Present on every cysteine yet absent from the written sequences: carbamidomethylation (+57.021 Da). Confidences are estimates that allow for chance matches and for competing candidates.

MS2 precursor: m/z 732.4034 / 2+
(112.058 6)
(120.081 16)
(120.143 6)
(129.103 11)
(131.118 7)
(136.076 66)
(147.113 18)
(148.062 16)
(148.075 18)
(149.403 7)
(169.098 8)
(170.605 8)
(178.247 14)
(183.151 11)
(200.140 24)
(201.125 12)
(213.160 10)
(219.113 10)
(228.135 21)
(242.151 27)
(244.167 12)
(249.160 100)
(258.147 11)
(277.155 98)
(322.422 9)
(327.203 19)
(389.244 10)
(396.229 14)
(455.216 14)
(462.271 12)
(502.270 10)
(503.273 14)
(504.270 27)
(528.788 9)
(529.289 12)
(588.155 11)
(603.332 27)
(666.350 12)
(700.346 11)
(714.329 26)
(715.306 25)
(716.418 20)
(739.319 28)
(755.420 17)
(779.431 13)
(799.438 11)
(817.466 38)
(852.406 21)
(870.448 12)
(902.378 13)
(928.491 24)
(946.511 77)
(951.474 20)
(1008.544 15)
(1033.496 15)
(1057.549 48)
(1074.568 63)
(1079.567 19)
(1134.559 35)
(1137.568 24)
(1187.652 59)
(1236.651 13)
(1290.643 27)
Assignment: YLIQETLVDIEK 0.99
Molecular formula: C67H110N14O22
Monoisotopic mass: 1462.7919 Da
Error: +0.2 ppm
Matched intensity: 53%
Backbone bonds with an ion: 9 of 11
Source protein: BTB domain-containing protein (CELE_F46G10.1, Q20476)
Location: 136-147
Species: Caenorhabditis elegans
Annotated peaks:
(112.058 6) "?"
(120.081 16) "?"
(120.143 6) "?"
(129.103 11) "y1-H2O"
(131.118 7) "?"
(136.076 66) "imm Y"
(147.113 18) "y1"
(148.062 16) "?"
(148.075 18) "?"
(149.403 7) "?"
(169.098 8) "?"
(170.605 8) "?"
(178.247 14) "?"
(183.151 11) "?"
(200.140 24) "?"
(201.125 12) "?"
(213.160 10) "int. LV"
(219.113 10) "?"
(228.135 21) "?"
(242.151 27) "int. IQ"
(244.167 12) "?"
(249.160 100) "a2"
(258.147 11) "y2-H2O"
(277.155 98) "b2"
(322.422 9) "?"
(327.203 19) "?"
(389.244 10) "y3"
(396.229 14) "?"
(455.216 14) "?"
(462.271 12) "?"
(502.270 10) "?"
(503.273 14) "?"
(504.270 27) "y4"
(528.788 9) "y9-H2O²⁺"
(529.289 12) "y9-H2O²⁺ isotope"
(588.155 11) "?"
(603.332 27) "y5"
(666.350 12) "?"
(700.346 11) "?"
(714.329 26) "?"
(715.306 25) "?"
(716.418 20) "y6"
(739.319 28) "?"
(755.420 17) "?"
(779.431 13) "?"
(799.438 11) "?"
(817.466 38) "y7"
(852.406 21) "?"
(870.448 12) "?"
(902.378 13) "?"
(928.491 24) "y8-H2O"
(946.511 77) "y8"
(951.474 20) "?"
(1008.544 15) "?"
(1033.496 15) "?"
(1057.549 48) "b9-H2O"
(1074.568 63) "y9"
(1079.567 19) "?"
(1134.559 35) "?"
(1137.568 24) "?"
(1187.652 59) "y10"
(1236.651 13) "?"
(1290.643 27) "?"

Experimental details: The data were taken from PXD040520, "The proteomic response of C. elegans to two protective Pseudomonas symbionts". The sample material stems from Caenorhabditis elegans. Enzymatic digestion was performed using trypsin. Setup: Orbitrap Fusion Lumos, HCD.